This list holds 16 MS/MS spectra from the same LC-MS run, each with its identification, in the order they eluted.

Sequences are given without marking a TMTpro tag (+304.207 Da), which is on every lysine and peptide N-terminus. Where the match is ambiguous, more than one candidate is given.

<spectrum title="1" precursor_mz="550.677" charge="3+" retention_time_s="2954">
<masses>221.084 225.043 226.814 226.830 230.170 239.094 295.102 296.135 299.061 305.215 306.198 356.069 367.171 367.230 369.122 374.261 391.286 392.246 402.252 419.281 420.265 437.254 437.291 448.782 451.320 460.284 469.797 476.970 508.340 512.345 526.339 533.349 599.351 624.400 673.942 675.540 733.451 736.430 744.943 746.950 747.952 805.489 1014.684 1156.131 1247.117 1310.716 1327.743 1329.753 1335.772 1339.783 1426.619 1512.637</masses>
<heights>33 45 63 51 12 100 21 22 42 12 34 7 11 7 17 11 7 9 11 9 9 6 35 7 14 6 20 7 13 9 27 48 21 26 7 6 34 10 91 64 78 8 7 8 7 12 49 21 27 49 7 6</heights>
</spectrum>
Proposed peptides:
1. SKNLPVVER, probability 0.90
Formula: C61[13C]14H130N16[15N]4O20
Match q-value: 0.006
Protein: branched-chain-amino-acid transaminase (ilvE, Q6MNU9)
Location: 268-276
Labelled peaks: 305.215 [tag ion] | 392.246 [b1] | 420.265 [y8+++] | 469.797 [b3++] | 526.339 [b4++] | 599.351 [y5] | 624.400 [b6++] | 673.942 [b7++]

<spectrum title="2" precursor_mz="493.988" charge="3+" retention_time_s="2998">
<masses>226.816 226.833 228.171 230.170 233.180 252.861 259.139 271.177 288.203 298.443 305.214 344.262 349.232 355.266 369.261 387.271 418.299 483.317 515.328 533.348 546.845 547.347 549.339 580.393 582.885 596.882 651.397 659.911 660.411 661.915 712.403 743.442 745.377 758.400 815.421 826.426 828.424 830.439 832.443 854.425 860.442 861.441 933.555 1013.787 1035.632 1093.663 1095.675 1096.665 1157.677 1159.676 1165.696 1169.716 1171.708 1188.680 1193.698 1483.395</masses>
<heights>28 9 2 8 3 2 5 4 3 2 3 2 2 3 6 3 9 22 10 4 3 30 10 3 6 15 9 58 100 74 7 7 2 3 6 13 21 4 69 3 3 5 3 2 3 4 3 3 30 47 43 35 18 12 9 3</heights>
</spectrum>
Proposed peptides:
1. KVEQVLR, probability 0.90
Formula: C54[13C]14H120N14[15N]4O17
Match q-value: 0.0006
Protein: histidine kinase (phoR, Q6MP47)
Location: 368-374
Labelled peaks: 271.177 [y2-NH3] | 288.203 [y2] | 305.214 [tag ion] | 369.261 [b1++] | 387.271 [y3] | 483.317 [b3++] | 515.328 [y4] | 547.347 [b4++] | 596.882 [b5++] | 743.442 [y6]

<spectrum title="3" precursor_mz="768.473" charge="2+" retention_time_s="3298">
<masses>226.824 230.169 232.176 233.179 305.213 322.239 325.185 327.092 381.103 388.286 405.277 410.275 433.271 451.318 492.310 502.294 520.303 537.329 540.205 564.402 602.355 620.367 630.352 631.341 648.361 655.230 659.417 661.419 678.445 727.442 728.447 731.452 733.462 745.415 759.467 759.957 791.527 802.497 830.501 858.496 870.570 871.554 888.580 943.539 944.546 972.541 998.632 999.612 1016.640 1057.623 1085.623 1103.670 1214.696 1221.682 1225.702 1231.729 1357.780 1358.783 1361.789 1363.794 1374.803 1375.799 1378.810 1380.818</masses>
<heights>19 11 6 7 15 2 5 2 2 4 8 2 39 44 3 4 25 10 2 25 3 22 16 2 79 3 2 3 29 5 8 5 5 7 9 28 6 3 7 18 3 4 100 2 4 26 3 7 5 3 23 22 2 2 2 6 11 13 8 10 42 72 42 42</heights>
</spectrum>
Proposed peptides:
1. QSQPLNLK, probability 0.99
Formula: C56[13C]14H120N14[15N]4O19
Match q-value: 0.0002
Protein: Vitamin B12-dependent ribonucleotide reductase (nrdJ, Q6MNP6)
Location: 713-720
Labelled peaks: 305.213 [tag ion] | 325.185 [PLN internal] | 405.277 [a1] | 433.271 [b1] | 451.318 [y1] | 492.310 [a2] | 502.294 [b2-H2O] | 520.303 [b2] | 564.402 [y2] | 620.367 [a3] | 630.352 [b3-H2O] | 631.341 [b3-NH3] | 648.361 [b3] | 661.419 [y3-NH3] | 678.445 [y3] | 745.415 [b4] | 759.467 [p-H2O++] | 759.957 [p-NH3++] | 791.527 [y4] | 830.501 [a5] | 858.496 [b5] | 871.554 [y5-NH3] | 888.580 [y5] | 944.546 [a6] | 972.541 [b6] | 999.612 [y6-NH3] | 1016.640 [y6] | 1057.623 [a7] | 1085.623 [b7] | 1103.670 [y7]

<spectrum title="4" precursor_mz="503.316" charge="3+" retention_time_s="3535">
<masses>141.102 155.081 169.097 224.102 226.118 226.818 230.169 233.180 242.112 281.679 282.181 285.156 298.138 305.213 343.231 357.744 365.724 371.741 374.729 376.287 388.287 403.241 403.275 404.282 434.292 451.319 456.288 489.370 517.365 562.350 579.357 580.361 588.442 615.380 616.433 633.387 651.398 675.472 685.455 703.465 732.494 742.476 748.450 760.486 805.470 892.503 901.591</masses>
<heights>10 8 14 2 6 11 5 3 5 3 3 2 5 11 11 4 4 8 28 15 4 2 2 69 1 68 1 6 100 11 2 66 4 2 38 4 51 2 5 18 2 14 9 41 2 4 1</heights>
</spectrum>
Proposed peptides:
1. VLVSGPAEK, probability 0.99
Formula: C56[13C]14H120N12[15N]4O19
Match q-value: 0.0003
Protein: Glyceraldehyde-3-phosphate dehydrogenase (gapdh, Q6MP20)
Location: 116-124
Labelled peaks: 141.102 [PA-CO internal] | 155.081 [GP internal] | 169.097 [PA internal] | 224.102 [SGP-H2O internal] | 226.118 [GPA internal] | 242.112 [SGP internal] | 281.679 [y2-H2O++] | 298.138 [PAE internal] | 305.213 [tag ion] | 365.724 [y4-H2O++] | 374.729 [y4++] | 376.287 [a1] | 403.241 [y5++] | 404.282 [b1] | 434.292 [y1-NH3] | 451.319 [y1] | 489.370 [a2] | 517.365 [b2] | 562.350 [y2-H2O] | 580.361 [y2] | 588.442 [a3] | 616.433 [b3] | 633.387 [y3-H2O] | 651.398 [y3] | 675.472 [a4] | 685.455 [b4-H2O] | 703.465 [b4] | 732.494 [a5] | 742.476 [b5-H2O] | 748.450 [y4] | 760.486 [b5] | 805.470 [y5] | 892.503 [y6]

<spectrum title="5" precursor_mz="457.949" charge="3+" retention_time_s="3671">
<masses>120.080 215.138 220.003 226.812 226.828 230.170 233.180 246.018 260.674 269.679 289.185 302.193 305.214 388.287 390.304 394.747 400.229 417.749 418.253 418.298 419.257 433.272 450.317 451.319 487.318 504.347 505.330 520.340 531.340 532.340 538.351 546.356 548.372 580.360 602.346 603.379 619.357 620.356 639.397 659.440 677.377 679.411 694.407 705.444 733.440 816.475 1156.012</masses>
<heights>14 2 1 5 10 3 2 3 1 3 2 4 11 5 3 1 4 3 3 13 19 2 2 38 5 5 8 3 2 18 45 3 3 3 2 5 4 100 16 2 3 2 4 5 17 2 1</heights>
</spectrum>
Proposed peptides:
1. LSDLTSK, probability 0.99
Formula: C48[13C]14H108N10[15N]4O19
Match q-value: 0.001
Protein: Transcriptional regulator (Bd1163, Q6MNS4)
Location: 128-134
Labelled peaks: 215.138 [LT internal] | 260.674 [y2-H2O++] | 269.679 [y2++] | 305.214 [tag ion] | 390.304 [a1] | 418.298 [b1] | 451.319 [y1] | 487.318 [b2-H2O] | 505.330 [b2] | 520.340 [y2-H2O] | 538.351 [y2] | 602.346 [b3-H2O] | 620.356 [b3] | 639.397 [y3] | 705.444 [a4] | 733.440 [b4] | 816.475 [b5-H2O]

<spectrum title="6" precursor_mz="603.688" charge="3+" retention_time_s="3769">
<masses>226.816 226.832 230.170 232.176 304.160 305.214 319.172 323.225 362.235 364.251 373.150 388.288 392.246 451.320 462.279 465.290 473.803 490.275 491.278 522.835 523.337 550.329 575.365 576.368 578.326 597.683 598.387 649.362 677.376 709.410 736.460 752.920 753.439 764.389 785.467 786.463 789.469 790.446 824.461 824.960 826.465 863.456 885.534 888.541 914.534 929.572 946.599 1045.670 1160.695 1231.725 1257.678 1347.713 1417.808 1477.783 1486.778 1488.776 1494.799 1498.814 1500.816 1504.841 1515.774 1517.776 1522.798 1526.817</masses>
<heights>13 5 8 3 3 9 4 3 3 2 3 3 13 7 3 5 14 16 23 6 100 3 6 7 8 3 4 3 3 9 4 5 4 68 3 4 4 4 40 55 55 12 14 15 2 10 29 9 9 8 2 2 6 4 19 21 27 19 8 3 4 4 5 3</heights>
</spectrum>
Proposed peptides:
1. SWADVPLKER, probability 0.99
Formula: C70[13C]14H135N17[15N]4O22
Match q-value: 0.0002
Protein: Methylmalonate-semialdehyde dehydrogenase (mmsA, Q6MMT9)
Location: 63-72
Labelled peaks: 304.160 [y2] | 305.214 [tag ion] | 364.251 [a1] | 373.150 [WAD internal] | 392.246 [b1] | 465.290 [y5-NH3++] | 473.803 [y5++] | 523.337 [y6++] | 550.329 [a2] | 578.326 [b2] | 597.683 [p-H2O+++] | 649.362 [b3] | 709.410 [y9++] | 736.460 [y3] | 764.389 [b4] | 863.456 [b5] | 929.572 [y5-NH3] | 946.599 [y5] | 1045.670 [y6] | 1160.695 [y7] | 1231.725 [y8] | 1417.808 [y9]

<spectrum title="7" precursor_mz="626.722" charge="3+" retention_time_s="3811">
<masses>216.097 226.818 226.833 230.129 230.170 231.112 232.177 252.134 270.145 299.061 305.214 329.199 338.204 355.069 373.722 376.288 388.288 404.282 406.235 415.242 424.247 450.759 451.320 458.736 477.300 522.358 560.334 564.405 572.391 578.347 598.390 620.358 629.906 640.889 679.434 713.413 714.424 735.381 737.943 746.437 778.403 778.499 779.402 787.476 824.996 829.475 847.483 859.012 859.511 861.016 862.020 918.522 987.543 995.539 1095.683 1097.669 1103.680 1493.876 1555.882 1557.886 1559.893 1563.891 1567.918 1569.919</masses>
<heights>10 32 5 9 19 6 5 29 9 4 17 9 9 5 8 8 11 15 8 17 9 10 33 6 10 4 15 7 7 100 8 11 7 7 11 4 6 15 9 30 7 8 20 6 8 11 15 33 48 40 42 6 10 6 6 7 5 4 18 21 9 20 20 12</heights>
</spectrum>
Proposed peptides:
1. VTDDFIKK, probability 0.90
Formula: C68[13C]21H147N13[15N]6O23
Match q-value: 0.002
Protein: Ribosome-recycling factor (frr, P61302)
Location: 164-171
Labelled peaks: 305.214 [tag ion] | 376.288 [a1] | 404.282 [b1] | 451.320 [y1] | 572.391 [y4++] | 620.358 [b3] | 629.906 [y5++] | 714.424 [b7++] | 735.381 [b4] | 737.943 [y7++] | 995.539 [b6]

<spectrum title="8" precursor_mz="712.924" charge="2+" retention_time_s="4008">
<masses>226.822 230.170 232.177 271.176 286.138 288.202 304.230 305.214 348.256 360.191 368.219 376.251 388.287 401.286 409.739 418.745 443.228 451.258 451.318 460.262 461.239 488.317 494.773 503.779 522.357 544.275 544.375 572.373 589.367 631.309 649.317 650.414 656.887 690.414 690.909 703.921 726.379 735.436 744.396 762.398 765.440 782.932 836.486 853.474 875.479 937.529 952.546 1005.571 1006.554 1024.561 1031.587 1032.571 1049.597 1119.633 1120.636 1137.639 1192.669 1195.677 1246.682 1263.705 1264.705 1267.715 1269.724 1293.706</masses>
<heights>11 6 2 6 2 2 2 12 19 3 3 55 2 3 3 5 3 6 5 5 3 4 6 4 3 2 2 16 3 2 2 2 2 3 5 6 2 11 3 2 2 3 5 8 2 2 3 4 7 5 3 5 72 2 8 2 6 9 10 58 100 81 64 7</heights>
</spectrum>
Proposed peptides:
1. APVYTTSLLR, probability 0.99
Formula: C59[13C]7H110N14[15N]2O18
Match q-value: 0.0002
Protein: histidine kinase (Bd3750, Q6MH15)
Location: 392-401
Labelled peaks: 271.176 [y2-NH3] | 288.202 [y2] | 305.214 [tag ion] | 348.256 [a1] | 360.191 [PVY internal] | 376.251 [b1] | 401.286 [y3] | 461.239 [PVYT internal] | 488.317 [y4] | 544.375 [a3] | 572.373 [b3] | 589.367 [y5] | 649.317 [PVYTTS internal] | 690.414 [y6] | 703.921 [p-H2O++] | 735.436 [b4] | 836.486 [b5] | 853.474 [y7] | 937.529 [b6] | 952.546 [y8] | 1006.554 [b7-H2O] | 1024.561 [b7] | 1031.587 [y9-H2O] | 1032.571 [y9-NH3] | 1049.597 [y9] | 1119.633 [b8-H2O] | 1137.639 [b8]

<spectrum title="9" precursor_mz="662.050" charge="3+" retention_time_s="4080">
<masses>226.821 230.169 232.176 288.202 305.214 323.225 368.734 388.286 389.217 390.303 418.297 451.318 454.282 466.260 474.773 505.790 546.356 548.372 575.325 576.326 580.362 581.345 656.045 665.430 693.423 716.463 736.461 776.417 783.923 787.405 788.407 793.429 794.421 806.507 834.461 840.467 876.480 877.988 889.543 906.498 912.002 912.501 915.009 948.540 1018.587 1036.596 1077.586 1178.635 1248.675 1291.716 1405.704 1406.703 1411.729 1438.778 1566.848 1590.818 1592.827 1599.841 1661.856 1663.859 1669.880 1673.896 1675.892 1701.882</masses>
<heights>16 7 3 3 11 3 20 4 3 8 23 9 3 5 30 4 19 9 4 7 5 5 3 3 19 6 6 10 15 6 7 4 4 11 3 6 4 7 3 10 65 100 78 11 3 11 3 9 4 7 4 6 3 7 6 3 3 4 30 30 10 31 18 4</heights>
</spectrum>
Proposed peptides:
1. IQFLTEPDREK, probability 0.99
Formula: C77[13C]14H148N18[15N]4O26
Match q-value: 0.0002
Protein: Putative transcriptional regulator (Bd3465, Q6MHS5)
Location: 108-118
Labelled peaks: 305.214 [tag ion] | 368.734 [y3++] | 389.217 [QFL internal] | 390.303 [a1] | 418.297 [b1] | 451.318 [y1] | 466.260 [y5-NH3++] | 474.773 [y5++] | 546.356 [b2] | 580.362 [y2] | 656.045 [p-H2O+++] | 665.430 [a3] | 693.423 [b3] | 736.461 [y3] | 783.923 [y10++] | 806.507 [b4] | 834.461 [y4-NH3] | 889.543 [b5-H2O] | 948.540 [y5] | 1018.587 [b6-H2O] | 1036.596 [b6] | 1077.586 [y6] | 1178.635 [y7] | 1248.675 [b8] | 1291.716 [y8] | 1438.778 [y9] | 1566.848 [y10]

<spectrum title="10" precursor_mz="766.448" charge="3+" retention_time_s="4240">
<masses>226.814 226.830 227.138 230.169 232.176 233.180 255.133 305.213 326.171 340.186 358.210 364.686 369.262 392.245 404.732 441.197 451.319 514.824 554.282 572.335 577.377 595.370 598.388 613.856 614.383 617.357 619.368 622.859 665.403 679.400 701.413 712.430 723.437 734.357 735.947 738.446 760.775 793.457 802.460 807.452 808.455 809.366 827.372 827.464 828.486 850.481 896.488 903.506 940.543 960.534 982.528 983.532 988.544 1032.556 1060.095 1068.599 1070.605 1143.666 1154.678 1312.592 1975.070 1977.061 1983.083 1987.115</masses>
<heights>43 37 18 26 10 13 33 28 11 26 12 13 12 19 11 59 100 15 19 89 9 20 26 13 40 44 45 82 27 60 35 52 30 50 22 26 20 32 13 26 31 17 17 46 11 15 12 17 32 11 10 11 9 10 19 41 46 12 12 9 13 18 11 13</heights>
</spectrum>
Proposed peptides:
1. KYQDTIIDNFK, probability 0.99
Formula: C87[13C]21H172N18[15N]6O29
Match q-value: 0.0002
Protein: Type I restriction enzyme endonuclease subunit (hsdR, Q6MH63)
Location: 657-667
Labelled peaks: 305.213 [tag ion] | 369.262 [b1++] | 451.319 [y1] | 514.824 [b3++] | 572.335 [b4++] | 598.388 [y2] | 613.856 [b5-H2O++] | 622.859 [b5++] | 679.400 [b6++] | 712.430 [y3] | 735.947 [b7++] | 760.775 [p-NH3+++] | 793.457 [b8++] | 827.464 [y4] | 850.481 [b9++] | 940.543 [y5] | 1143.666 [b4] | 1154.678 [y7]

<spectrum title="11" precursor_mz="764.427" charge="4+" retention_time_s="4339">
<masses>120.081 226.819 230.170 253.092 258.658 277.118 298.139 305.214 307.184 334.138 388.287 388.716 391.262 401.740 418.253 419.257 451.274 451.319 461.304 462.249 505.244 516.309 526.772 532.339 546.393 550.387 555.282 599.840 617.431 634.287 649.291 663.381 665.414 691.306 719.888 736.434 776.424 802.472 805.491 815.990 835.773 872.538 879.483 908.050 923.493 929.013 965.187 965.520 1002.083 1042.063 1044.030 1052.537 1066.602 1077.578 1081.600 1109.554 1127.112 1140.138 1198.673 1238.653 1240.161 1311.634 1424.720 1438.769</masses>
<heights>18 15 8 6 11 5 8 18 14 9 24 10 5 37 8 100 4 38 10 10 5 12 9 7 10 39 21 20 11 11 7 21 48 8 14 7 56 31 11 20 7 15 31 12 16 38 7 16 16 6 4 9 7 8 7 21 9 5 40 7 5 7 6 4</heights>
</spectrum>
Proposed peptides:
1. NPPYFEGMALKPEAVHDVK, probability 0.99
Formula: C122[13C]21H223N27[15N]6O37S
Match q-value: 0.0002
Protein: Aconitate hydratase (acnA, Q6MIH9)
Location: 645-663
Labelled peaks: 120.081 [immonium F] | 253.092 [HD internal] | 277.118 [FE internal] | 298.139 [PEA internal] | 305.214 [tag ion] | 334.138 [FEG internal] | 391.262 [a1] | 401.740 [y4++] | 419.257 [b1] | 451.274 [y5++] | 451.319 [y1] | 505.244 [PPYF internal] | 516.309 [b2] | 546.393 [LK internal] | 550.387 [y2] | 599.840 [y8++] | 617.431 [ALK internal] | 634.287 [PPYFE internal] | 649.291 [PEAVHD internal] | 665.414 [y3] | 691.306 [PPYFEG internal] | 776.424 [b4] | 802.472 [y4] | 815.990 [y9++] | 835.773 [b17+++] | 872.538 [y10++] | 879.483 [y18+++] | 908.050 [y11++] | 923.493 [b5] | 929.013 [b11++] | 1002.083 [y13++] | 1042.063 [b13++] | 1052.537 [b6] | 1066.602 [y14++] | 1077.578 [b14++] | 1109.554 [b7] | 1127.112 [b15++] | 1140.138 [y15++] | 1198.673 [y8] | 1311.634 [b9] | 1424.720 [b10]

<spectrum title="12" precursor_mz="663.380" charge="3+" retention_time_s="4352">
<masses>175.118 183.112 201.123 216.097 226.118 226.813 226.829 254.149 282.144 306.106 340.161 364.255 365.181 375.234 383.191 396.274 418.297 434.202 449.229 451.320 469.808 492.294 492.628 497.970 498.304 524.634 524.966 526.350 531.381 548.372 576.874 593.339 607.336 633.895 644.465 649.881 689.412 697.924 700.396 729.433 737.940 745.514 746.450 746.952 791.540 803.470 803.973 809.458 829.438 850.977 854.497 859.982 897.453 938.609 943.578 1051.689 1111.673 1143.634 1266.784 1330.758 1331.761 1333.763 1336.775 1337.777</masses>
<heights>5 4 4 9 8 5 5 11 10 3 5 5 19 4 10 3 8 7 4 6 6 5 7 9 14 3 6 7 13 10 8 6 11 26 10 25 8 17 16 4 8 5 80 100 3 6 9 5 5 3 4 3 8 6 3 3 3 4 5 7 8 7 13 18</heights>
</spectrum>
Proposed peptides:
1. ILITAGGTQEPIDTVR, probability 0.90
Formula: C81[13C]7H151N21[15N]2O28
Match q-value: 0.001
Protein: Coenzyme A biosynthesis bifunctional protein CoaBC (dfp, Q6MHI1)
Location: 194-209
Labelled peaks: 175.118 [y1] | 375.234 [y3] | 418.297 [b1] | 531.381 [b2] | 644.465 [b3] | 700.396 [y6] | 745.514 [b4] | 829.438 [y7]

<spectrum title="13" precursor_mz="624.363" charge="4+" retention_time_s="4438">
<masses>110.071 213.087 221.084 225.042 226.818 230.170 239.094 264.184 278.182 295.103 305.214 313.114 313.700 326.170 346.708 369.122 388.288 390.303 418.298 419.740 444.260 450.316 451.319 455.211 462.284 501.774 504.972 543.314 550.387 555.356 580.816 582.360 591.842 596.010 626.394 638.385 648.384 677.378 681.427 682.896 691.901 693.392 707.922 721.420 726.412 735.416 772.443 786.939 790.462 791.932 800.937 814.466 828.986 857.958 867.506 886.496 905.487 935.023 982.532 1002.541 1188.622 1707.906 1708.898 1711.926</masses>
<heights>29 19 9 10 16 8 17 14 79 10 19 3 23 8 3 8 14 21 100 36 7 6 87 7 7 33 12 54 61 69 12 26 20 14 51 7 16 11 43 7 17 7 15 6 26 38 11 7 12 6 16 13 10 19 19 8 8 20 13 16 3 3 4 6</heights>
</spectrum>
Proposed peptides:
1. IHAPDLEKDWMVK, probability 0.99
Formula: C96[13C]21H187N21[15N]6O29S
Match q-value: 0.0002
Protein: Acyl-CoA desaturase (Bd3068, Q6MIT0)
Location: 133-145
Labelled peaks: 110.071 [immonium H] | 213.087 [PD internal] | 278.182 [b2++] | 305.214 [tag ion] | 313.700 [b3++] | 326.170 [PDL internal] | 390.303 [a1] | 418.298 [b1] | 419.740 [b5++] | 451.319 [y1] | 455.211 [PDLE internal] | 504.972 [b8+++] | 543.314 [b9+++] | 550.387 [y2] | 555.356 [b2] | 626.394 [b3] | 677.378 [EKD internal] | 681.427 [y3] | 707.922 [y6++] | 772.443 [y7++] | 790.462 [DLEK internal] | 814.466 [b9++] | 828.986 [y8++] | 867.506 [y4] | 886.496 [y9++] | 935.023 [y10++] | 982.532 [y5] | 1002.541 [PDLEKD internal]

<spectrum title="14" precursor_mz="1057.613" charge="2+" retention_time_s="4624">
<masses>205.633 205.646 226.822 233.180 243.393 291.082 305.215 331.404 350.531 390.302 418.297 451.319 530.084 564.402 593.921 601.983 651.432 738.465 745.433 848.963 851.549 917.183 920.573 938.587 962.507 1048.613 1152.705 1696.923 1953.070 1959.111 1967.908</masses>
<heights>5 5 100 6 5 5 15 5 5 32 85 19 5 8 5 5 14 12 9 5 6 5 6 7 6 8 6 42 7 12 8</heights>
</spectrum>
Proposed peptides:
1. IPSSSGETLSLSSLK, probability 0.99
Formula: C80[13C]14H162N18[15N]4O31
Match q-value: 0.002
Protein: thioredoxin-dependent peroxiredoxin (bcp, Q6MM40)
Location: 16-30
Labelled peaks: 305.215 [tag ion] | 390.302 [a1] | 418.297 [b1] | 451.319 [y1] | 564.402 [y2] | 651.432 [y3] | 738.465 [y4] | 848.963 [y14++] | 851.549 [y5] | 920.573 [y6-H2O] | 938.587 [y6] | 962.507 [b7] | 1048.613 [p-H2O++] | 1152.705 [y8] | 1696.923 [y14]

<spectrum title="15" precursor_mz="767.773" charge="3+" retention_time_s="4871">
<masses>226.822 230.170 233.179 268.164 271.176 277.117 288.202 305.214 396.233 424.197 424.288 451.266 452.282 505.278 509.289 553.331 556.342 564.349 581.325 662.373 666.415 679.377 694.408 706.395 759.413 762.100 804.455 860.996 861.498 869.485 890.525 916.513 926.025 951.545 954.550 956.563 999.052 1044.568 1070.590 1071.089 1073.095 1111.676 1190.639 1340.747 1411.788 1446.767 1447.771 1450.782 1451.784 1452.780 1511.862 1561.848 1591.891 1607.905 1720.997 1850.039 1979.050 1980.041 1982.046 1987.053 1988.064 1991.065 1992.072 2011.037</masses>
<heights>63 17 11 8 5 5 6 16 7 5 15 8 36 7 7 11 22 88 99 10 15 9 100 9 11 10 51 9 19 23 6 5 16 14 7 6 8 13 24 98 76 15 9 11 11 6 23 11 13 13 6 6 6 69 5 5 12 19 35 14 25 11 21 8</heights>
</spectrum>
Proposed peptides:
1. FEIPVANDKDLYLR, probability 0.99
Formula: C94[13C]14H171N21[15N]4O29
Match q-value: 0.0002
Protein: Uncharacterized protein (Bd0095, Q6MRI4)
Location: 39-52
Labelled peaks: 268.164 [PVA internal] | 271.176 [y2-NH3] | 288.202 [y2] | 305.214 [tag ion] | 424.288 [a1] | 451.266 [y3] | 452.282 [b1] | 553.331 [a2] | 556.342 [y6++] | 564.349 [y4] | 581.325 [b2] | 666.415 [a3] | 679.377 [y5] | 694.408 [b3] | 706.395 [y9++] | 762.100 [p-NH3+++] | 804.455 [y11++] | 860.996 [y12++] | 869.485 [b10++] | 890.525 [b5] | 916.513 [y13-H2O++] | 926.025 [b11++] | 999.052 [b12-NH3++] | 1111.676 [y6] | 1190.639 [b8] | 1340.747 [y8] | 1411.788 [y9] | 1607.905 [y11] | 1720.997 [y12] | 1850.039 [y13]

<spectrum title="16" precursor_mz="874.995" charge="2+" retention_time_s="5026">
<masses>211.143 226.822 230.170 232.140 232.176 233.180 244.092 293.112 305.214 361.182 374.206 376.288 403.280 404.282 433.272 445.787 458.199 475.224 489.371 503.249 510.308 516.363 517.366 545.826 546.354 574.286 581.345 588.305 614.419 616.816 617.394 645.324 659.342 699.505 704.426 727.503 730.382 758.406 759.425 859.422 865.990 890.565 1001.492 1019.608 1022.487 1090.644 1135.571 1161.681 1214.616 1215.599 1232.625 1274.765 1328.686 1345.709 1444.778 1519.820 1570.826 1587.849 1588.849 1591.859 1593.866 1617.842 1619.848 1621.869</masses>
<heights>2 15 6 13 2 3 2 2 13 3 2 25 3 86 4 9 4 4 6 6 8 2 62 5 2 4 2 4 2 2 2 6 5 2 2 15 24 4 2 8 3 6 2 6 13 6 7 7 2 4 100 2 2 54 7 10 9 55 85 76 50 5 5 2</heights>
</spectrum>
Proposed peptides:
1. VLPLYEAALNEGR, probability 0.99
Formula: C73[13C]7H130N18[15N]2O23
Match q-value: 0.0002
Protein: Coproporphyrinogen-III oxidase (hemN, Q6MHT5)
Location: 342-354
Labelled peaks: 211.143 [LP internal] | 232.140 [y2] | 244.092 [NE internal] | 293.112 [YE internal] | 305.214 [tag ion] | 361.182 [y3] | 374.206 [PLY internal] | 376.288 [a1] | 404.282 [b1] | 458.199 [y4-NH3] | 475.224 [y4] | 489.371 [a2] | 503.249 [PLYE internal] | 517.366 [b2] | 574.286 [PLYEA internal] | 588.305 [y5] | 614.419 [b3] | 616.816 [y11++] | 645.324 [PLYEAA internal] | 659.342 [y6] | 699.505 [a4] | 727.503 [b4] | 730.382 [y7] | 859.422 [y8] | 865.990 [p-H2O++] | 890.565 [b5] | 1019.608 [b6] | 1022.487 [y9] | 1090.644 [b7] | 1135.571 [y10] | 1161.681 [b8] | 1214.616 [y11-H2O] | 1215.599 [y11-NH3] | 1232.625 [y11] | 1274.765 [b9] | 1328.686 [y12-NH3] | 1345.709 [y12]

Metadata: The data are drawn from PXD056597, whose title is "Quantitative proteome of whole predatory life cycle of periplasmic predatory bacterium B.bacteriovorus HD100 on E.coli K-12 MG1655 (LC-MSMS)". The sample was taken from Bdellovibrio bacteriovorus HD100. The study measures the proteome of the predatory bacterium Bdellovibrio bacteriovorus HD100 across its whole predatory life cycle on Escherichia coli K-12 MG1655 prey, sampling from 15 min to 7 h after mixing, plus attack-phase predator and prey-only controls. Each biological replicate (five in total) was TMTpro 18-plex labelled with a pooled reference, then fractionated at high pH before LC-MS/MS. The sample: strain: HD100 and K-12 MG1655; material: cell pellet; genotype: wild type; medium: Ca/HEPES buffer. Digestion protease: trypsin. The peptides were measured on Orbitrap Fusion Lumos.